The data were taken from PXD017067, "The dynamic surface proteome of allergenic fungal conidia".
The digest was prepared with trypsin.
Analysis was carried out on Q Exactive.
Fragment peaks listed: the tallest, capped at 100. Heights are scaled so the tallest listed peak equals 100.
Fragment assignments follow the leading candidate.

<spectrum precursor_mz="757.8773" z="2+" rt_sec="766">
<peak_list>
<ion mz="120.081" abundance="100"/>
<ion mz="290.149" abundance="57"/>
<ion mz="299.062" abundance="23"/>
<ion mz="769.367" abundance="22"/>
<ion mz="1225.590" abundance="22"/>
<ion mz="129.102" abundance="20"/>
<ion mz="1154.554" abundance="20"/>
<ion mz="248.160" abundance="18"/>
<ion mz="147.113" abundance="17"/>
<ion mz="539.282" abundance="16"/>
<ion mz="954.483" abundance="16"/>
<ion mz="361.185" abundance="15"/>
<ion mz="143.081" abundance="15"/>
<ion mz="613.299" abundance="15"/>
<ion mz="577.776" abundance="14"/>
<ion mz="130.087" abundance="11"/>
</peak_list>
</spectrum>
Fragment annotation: F immonium (120.081) | y1-H2O (129.102) | y1-NH3 (130.087) | b2 (143.081) | y1 (147.113) | y2 (248.160) | b3 (290.149) | b4 (361.185) | y5 (539.282) | y11(2+) (577.776) | y12(2+) (613.299) | y7 (769.367) | y9 (954.483) | y11 (1154.554) | y12 (1225.590)
Proposed sequence: AAFAAEGKTEGYATK (confident, 99%)
Mods: none | Theoretical neutral mass: 1513.7413 Da | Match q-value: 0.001 | Order taken from the database: A5-E6, G7-K8, T9-E10, G11-A13